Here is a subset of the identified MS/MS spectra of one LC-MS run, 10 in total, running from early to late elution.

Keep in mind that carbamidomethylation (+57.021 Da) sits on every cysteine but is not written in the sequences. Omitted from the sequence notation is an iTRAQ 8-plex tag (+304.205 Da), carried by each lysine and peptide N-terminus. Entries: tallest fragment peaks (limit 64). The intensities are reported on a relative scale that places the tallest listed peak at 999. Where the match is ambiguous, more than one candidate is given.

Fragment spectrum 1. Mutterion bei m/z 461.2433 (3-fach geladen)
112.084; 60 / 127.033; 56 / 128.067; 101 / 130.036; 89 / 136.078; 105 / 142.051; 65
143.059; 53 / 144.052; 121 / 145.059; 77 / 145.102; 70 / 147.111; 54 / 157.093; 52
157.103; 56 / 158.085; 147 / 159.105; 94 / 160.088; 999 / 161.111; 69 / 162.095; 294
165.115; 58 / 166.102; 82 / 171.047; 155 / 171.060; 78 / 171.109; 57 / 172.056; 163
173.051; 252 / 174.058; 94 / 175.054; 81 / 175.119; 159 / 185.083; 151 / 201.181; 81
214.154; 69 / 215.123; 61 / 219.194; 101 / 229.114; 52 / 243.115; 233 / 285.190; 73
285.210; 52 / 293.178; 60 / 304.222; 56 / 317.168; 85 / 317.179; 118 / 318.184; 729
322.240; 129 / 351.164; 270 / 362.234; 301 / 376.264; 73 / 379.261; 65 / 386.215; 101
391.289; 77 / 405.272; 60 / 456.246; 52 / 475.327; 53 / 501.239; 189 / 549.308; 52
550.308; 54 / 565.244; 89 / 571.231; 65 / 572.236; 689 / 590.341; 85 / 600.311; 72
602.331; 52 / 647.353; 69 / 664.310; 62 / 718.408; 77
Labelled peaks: 175.119 is y1 +R | 565.244 is y5 | 664.310 is y6 +V | 362.234 is b1 +G | 475.327 is b2 +L | 590.341 is b3 +D | 718.408 is b5 +GA | 386.215 is y4-CH4SO | 600.311 is y6-CH4SO
Suggested sequence: GLDGAVDM(ox)GAR - 90%
Elemental formula: C49[13C]7H96N17[15N]O20S
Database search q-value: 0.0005

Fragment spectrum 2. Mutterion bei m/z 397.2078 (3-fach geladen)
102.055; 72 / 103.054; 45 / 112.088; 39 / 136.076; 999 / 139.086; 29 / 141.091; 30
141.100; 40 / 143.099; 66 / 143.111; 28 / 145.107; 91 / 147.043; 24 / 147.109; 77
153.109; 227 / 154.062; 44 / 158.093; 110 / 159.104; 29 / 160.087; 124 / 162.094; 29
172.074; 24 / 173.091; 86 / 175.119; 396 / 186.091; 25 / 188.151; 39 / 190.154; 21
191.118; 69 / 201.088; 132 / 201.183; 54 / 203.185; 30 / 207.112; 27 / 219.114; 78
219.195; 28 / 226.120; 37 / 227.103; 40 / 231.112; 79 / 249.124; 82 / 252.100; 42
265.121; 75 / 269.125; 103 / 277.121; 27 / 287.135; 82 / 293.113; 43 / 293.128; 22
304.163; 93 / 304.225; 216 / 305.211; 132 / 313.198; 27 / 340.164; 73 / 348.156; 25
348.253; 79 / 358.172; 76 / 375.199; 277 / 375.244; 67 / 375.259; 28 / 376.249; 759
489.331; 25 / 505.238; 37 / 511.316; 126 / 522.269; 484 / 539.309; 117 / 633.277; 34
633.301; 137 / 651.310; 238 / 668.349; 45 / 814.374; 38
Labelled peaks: 175.119 is y1 +R | 304.163 is y2 +E | 375.199 is y3 +A | 522.269 is y4 +F | 651.310 is y5 +E | 814.374 is y6 +Y | 376.249 is b1 +A | 539.309 is b2 +Y | 668.349 is b3 +E | 158.093 is y1-NH3 | 287.135 is y2-NH3 | 358.172 is y3-NH3 | 505.238 is y4-NH3 | 633.301 is y5-H2O | 348.253 is a1 | 511.316 is a2 | 173.091 is AE-CO internal | 191.118 is FA-CO internal | 201.088 is AE internal | 219.114 is FA internal | 249.124 is EF-CO internal | 277.121 is EF internal | 293.113 is YE internal | 348.156 is EFA internal | 102.055 is imm E | 112.088 is imm R-NH3 | 136.076 is imm Y | 305.211 is whole tag
Suggested sequence: AYEFAER - 99%
Elemental formula: C47[13C]7H80N13[15N]O16
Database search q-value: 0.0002

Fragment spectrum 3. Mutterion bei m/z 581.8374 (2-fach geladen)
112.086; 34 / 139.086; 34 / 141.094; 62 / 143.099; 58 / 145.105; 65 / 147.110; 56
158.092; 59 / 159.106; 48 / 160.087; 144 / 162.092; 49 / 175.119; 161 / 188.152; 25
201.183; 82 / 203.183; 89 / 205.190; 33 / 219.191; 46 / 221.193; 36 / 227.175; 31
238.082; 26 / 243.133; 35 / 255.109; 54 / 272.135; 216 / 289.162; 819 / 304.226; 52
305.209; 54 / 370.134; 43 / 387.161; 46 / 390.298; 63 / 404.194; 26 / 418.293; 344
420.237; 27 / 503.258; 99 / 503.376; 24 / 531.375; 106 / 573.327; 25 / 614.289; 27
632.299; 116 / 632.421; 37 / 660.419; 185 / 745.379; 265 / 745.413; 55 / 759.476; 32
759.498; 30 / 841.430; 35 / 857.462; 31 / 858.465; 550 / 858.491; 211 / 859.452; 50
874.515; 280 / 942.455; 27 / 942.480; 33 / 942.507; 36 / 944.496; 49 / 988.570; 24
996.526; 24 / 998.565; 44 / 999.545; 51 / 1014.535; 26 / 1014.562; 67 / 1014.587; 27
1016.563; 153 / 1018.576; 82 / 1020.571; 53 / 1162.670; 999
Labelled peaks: 175.119 is y1 +R | 289.162 is y2 +N | 404.194 is y3 +D | 503.258 is y4 +V | 632.299 is y5 +E | 745.379 is y6 +L | 418.293 is b1 +L | 531.375 is b2 +L | 660.419 is b3 +E | 759.498 is b4 +V | 874.515 is b5 +D | 988.570 is b6 +N | 158.092 is y1-NH3 | 272.135 is y2-NH3 | 387.161 is y3-NH3 | 614.289 is y5-H2O | 390.298 is a1 | 503.376 is a2 | 632.421 is a3 | 573.327 is p-NH3++ | 1162.670 is p | 243.133 is LE internal | 112.086 is imm R-NH3
Suggested sequence: LLEVDNR - 99%
Elemental formula: C43[13C]7H87N14[15N]O16
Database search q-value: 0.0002

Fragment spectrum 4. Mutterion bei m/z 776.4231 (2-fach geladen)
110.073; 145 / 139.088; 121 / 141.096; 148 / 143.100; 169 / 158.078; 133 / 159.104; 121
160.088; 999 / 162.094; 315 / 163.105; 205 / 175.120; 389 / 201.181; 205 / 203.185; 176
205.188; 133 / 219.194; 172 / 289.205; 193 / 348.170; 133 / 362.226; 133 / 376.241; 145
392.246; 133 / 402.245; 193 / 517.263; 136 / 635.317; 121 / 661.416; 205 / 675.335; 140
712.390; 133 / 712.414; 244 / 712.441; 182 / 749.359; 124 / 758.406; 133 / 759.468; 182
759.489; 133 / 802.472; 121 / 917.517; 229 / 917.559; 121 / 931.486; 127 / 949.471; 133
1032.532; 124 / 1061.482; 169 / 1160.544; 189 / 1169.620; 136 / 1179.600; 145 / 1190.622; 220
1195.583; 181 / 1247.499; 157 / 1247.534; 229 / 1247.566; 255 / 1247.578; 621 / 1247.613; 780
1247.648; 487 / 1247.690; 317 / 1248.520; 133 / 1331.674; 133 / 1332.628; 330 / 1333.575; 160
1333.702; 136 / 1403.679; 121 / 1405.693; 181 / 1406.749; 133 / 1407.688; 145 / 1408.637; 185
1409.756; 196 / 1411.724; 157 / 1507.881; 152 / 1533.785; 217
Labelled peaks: 175.120 is y1 +R | 402.245 is y7++ | 917.517 is y8 +N | 1032.532 is y9 +D | 1190.622 is y11 +SA | 749.359 is b5 | 949.471 is b7 +VT | 1179.600 is b9 +VM | 931.486 is b7-H2O
Suggested sequence: GSADNVTVMVVR - 90%
Elemental formula: C58[13C]7H114N19[15N]O21S
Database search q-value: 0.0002

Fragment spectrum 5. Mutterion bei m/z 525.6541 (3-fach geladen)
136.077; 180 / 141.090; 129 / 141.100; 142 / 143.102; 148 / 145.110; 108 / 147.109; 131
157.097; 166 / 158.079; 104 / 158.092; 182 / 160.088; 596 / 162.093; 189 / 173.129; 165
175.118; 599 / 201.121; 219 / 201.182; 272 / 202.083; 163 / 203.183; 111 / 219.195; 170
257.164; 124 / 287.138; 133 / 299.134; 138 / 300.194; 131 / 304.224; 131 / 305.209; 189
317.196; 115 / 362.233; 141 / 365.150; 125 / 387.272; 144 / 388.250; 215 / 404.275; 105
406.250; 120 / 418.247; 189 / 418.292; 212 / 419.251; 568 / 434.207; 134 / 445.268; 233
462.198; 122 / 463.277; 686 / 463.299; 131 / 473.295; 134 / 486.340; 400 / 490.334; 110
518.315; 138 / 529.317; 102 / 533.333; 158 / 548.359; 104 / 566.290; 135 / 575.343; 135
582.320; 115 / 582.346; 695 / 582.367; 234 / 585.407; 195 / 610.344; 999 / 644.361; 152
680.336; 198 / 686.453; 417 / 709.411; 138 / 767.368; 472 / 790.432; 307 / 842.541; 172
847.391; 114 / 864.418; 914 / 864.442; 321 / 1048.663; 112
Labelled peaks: 175.118 is y1 +R | 387.272 is y3 +IV | 486.340 is y4 +V | 585.407 is y5 +V | 686.453 is y6 +T | 842.541 is y8 +GV | 529.317 is y11++ +GSA | 419.251 is b1 +N | 518.315 is b2 +V | 575.343 is b3 +G | 790.432 is b6 +SAG | 158.092 is y1-NH3 | 257.164 is y2-NH3 | 644.361 is b4-H2O | 490.334 is a2 | 305.209 is whole tag
Suggested sequence: NVGSAGVTVVIVR - 99%
Elemental formula: C62[13C]7H123N20[15N]O20
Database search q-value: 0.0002

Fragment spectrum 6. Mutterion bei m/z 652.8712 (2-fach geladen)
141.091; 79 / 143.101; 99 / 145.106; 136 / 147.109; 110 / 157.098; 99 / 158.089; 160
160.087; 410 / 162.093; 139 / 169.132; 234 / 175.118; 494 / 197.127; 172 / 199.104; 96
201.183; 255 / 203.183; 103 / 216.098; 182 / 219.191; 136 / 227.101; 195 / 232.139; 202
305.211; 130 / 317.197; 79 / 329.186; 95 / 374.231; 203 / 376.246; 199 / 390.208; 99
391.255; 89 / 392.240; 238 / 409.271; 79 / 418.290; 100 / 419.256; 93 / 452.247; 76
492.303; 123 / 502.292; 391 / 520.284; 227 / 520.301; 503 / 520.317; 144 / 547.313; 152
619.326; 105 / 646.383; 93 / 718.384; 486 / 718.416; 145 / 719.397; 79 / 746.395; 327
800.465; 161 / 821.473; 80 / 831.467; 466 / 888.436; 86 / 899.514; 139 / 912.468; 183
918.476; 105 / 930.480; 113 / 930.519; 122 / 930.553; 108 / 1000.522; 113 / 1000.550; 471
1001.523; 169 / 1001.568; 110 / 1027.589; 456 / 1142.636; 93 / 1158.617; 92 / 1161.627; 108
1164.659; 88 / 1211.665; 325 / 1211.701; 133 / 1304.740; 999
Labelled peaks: 175.118 is y1 +R | 800.465 is y7 | 376.246 is b1 +A | 619.326 is b3 +EN | 918.476 is b6 +LGE | 158.089 is y1-NH3 | 912.468 is y8-NH3 | 1000.522 is b7-NH3 | 1304.740 is p | 305.211 is whole tag
Suggested sequence: AENLGEVLR - 90%
Elemental formula: C49[13C]7H97N16[15N]O18
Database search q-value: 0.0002
Likely interfering peptide: SQPEPSPVLSQLSQR, 3+, precursor 653.03. Ions: 390.208 is y3 | 520.301 is b2 | 718.384 is y6 | 746.395 is b4 | 831.467 is y7 | 930.480 is b6 | 1211.665 is y11

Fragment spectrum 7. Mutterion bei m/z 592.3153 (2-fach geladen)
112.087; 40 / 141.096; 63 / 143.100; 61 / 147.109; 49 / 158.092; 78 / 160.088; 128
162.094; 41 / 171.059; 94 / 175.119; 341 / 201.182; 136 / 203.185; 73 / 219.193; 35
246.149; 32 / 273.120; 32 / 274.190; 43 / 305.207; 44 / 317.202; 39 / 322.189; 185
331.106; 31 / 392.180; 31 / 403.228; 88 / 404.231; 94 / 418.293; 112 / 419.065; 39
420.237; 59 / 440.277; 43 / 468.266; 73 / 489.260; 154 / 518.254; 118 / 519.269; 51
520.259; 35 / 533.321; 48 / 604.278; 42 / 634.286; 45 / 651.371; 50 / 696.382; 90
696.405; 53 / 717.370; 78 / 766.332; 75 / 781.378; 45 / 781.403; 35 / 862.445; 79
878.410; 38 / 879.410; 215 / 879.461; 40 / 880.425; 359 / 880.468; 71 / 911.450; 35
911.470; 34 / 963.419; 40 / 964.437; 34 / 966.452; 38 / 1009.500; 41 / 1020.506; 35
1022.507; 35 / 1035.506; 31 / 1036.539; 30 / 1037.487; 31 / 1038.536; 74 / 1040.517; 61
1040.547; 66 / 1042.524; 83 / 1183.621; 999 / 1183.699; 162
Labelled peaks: 175.119 is y1 +R | 322.189 is y2 +F | 420.237 is b1 +D | 533.321 is b2 +L | 862.445 is b5 +VDD | 1009.500 is b6 +F | 158.092 is y1-NH3 | 634.286 is y5-NH3 | 1183.621 is p | 112.087 is imm R-NH3
Suggested sequence: DLVDDFR - 95%
Elemental formula: C45[13C]7H82N13[15N]O17
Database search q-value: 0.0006

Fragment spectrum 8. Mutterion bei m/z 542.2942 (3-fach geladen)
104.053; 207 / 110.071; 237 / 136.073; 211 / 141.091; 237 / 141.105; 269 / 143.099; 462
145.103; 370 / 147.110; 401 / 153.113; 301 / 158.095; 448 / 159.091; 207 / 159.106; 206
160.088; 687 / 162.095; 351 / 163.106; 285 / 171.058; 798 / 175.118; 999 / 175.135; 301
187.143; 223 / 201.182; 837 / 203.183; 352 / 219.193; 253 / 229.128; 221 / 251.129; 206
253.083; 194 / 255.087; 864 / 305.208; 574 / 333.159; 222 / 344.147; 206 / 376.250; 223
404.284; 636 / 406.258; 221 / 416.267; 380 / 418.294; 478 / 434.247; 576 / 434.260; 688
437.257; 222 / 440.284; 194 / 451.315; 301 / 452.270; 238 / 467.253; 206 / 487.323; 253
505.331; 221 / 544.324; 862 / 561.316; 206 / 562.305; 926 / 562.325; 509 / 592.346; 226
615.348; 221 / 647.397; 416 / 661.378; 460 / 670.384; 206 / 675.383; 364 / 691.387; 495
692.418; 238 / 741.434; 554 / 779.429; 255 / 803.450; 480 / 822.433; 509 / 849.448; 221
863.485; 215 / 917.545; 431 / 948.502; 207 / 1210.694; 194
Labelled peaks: 175.118 is y1 +R | 544.324 is y5 | 691.387 is y6 +F | 822.433 is y7 +M | 434.260 is b1 +E | 562.305 is b3 +AG | 803.450 is b5 +LQ | 158.095 is y1-NH3 | 229.128 is y2-NH3 | 406.258 is a1 | 104.053 is imm M
Suggested sequence: EAGLQMFGQLAR - 99%
Elemental formula: C64[13C]7H117N20[15N]O20S
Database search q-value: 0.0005

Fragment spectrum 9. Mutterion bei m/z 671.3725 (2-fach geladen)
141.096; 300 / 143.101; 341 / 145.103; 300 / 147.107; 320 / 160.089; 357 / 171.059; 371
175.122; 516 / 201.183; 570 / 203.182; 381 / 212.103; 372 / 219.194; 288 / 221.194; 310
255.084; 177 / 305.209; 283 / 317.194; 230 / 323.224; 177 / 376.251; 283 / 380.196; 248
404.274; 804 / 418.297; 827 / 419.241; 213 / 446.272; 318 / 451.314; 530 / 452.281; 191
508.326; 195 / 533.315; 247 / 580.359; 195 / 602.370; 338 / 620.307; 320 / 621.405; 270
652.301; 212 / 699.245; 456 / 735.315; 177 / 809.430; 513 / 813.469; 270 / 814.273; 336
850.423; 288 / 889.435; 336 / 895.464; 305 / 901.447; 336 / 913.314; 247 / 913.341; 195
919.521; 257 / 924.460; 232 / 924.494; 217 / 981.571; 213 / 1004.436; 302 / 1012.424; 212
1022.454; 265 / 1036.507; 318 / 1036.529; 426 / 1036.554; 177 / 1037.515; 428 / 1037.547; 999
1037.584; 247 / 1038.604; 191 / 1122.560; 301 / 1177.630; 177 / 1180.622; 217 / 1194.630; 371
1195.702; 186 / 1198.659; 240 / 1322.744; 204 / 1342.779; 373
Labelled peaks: 175.122 is y1 +R | 419.241 is y3 +LM | 809.430 is y7 | 924.460 is y8 +D | 418.297 is b1 +L | 533.315 is b2 +D | 305.209 is whole tag
Suggested sequence: LDGFSVLMR - 90%
Elemental formula: C53[13C]7H100N15[15N]O16S
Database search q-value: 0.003

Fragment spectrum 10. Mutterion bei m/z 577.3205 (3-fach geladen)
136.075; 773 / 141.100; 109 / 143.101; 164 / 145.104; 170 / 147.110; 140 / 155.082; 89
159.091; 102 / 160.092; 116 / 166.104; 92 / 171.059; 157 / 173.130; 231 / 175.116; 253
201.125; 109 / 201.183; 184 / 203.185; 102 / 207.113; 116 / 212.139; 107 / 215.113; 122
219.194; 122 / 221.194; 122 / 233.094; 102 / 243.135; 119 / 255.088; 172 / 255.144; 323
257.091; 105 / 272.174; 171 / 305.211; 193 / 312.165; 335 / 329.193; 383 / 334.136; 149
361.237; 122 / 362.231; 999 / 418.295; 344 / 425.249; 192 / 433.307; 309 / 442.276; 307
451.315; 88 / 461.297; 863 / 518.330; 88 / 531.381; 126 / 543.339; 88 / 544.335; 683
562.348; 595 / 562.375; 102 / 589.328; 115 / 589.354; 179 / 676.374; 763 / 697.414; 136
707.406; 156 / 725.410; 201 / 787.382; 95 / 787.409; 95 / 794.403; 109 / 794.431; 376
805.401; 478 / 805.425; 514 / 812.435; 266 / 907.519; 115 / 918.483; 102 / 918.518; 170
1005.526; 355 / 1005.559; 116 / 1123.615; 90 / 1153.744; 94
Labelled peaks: 175.116 is y1 +R | 272.174 is y2 +P | 329.193 is y3 +G | 442.276 is y4 +L | 589.354 is y5 +F | 676.374 is y6 +S | 805.425 is y7 +E | 918.518 is y8 +L | 1005.526 is y9 +S | 362.231 is b1 +G | 461.297 is b2 +V | 562.348 is b3 +T | 725.410 is b4 +Y | 812.435 is b5 +S | 255.144 is y2-NH3 | 312.165 is y3-NH3 | 425.249 is y4-NH3 | 787.409 is y7-H2O | 544.335 is b3-H2O | 707.406 is b4-H2O | 794.431 is b5-H2O | 907.519 is b6-H2O | 1123.615 is b8-H2O | 433.307 is a2 | 697.414 is a4 | 155.082 is GP internal | 243.135 is LE internal | 136.075 is imm Y | 305.211 is whole tag
Suggested sequence: GVTYSLESFLGPR - 99%
Elemental formula: C72[13C]7H124N19[15N]O23
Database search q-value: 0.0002

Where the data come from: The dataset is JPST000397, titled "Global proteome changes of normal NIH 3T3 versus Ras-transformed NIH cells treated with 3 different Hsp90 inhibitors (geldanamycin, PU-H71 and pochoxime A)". The sample was obtained from Mus musculus. Conditions of this sample: material: cultured fibroblast cells; time: 24 h treatment; medium: DMEM with 10% fetal bovine serum; mixed in run: normal NIH-3T3 and Ras-transformed NIH-3T3 cells treated with vehicle (DMSO), geldanamycin, PU-H71 or pochoxime A. Protease used: trypsin. Data acquired on TripleTOF 5600.